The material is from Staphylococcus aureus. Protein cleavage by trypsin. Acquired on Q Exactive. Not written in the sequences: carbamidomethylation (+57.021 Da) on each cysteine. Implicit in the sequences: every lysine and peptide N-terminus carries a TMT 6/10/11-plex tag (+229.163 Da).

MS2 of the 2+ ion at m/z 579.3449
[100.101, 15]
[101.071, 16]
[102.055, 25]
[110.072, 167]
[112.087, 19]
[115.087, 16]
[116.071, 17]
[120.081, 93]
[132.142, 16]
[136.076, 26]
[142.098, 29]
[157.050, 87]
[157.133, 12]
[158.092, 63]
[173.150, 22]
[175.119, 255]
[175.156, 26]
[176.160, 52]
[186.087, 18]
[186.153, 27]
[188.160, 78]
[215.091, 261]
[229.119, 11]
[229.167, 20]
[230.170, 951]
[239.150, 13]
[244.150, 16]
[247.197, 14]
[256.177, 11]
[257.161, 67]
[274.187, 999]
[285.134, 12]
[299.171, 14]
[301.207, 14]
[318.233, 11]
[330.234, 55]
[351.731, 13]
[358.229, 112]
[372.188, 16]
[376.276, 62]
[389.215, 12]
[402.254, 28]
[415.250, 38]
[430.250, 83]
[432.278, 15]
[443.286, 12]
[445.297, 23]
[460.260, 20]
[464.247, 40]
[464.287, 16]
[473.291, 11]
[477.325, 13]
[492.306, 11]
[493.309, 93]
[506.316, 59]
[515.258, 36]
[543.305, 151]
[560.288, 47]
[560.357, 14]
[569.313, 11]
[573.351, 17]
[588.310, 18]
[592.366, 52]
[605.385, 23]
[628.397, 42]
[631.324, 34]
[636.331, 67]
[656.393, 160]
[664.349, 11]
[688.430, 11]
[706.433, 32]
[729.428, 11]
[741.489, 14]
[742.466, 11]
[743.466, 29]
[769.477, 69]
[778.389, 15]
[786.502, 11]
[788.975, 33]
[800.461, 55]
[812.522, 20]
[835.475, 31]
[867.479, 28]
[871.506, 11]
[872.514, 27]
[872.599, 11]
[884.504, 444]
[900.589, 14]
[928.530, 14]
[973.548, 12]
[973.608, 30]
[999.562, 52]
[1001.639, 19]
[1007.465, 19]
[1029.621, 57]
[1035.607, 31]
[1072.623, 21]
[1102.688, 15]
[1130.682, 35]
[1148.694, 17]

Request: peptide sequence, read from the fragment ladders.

The precursor, m/z 579.3449 with charge state 2+, has neutral mass 1156.675 Da.

From the C-terminus, the y series, with water plus one proton (19.018) as its origin:
y1 175.119: +156.101 = R
y2 274.187: +99.068 = V
y3 389.215: +115.028 = D
y(n) 800.461: +411.246 = an unassigned stretch
MH+ - last y ion: 357.22 = Q with the terminal +229.16

In the b series, reading runs from the N-terminus and begins at a proton (1.007):
b1 358.229: +357.222 = Q with the terminal +229.16
b2 415.250: +57.021 = G
b3 543.305: +128.055 = Q
b4 656.393: +113.088 = L/I
b5 769.477: +113.084 = L/I
b6 884.504: +115.027 = D
Spacing between the final b ion and MH+ minus water: 255.17 = a mass that would fit R + V

Sequence matched: QGQLIDVR (theoretical mass 1156.677 Da). The mass differences alone cannot distinguish L from I.

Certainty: high, 99%
Peak annotations:
101.071 imm(Q)
112.087 imm(R-NH3)
158.092 y1-NH3
175.119 y1
186.087 int(GQ)
229.119 int(ID)
230.170 whole tag
256.177 y2-H2O
257.161 y2-NH3
274.187 y2
299.171 int(GQL)
330.234 a1
358.229 b1
372.188 y3-NH3
389.215 y3
415.250 b2
543.305 b3
628.397 a4
656.393 b4
769.477 b5
800.461 y7
867.479 b6-NH3
884.504 b6